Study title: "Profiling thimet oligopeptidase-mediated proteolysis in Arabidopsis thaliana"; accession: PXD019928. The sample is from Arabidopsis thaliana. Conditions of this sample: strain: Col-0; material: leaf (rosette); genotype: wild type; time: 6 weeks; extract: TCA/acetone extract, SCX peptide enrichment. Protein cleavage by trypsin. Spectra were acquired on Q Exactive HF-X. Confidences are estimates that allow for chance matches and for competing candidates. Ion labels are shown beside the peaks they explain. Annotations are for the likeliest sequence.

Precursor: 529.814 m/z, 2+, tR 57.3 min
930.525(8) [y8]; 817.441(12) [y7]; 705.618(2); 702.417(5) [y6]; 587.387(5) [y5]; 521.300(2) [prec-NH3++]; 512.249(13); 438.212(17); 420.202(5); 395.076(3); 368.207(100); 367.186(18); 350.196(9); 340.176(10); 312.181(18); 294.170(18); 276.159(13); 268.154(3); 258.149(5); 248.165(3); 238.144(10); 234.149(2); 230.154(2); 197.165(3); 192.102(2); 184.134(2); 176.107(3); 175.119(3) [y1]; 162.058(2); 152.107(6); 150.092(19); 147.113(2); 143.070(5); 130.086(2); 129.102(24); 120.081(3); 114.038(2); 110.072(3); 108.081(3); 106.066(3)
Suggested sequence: KIDDIVTVR
Conf.: very likely
Mods: none; Chemical formula: C46H83N13O15; Calculated monoisotopic mass: 1057.6132 Da; Cleavages seen: 5 of 8; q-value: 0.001; Precursor neutral mass: 1057.613 Da; Cleavage: one end was not made by the enzyme; Stretches of unproven order: I5-V8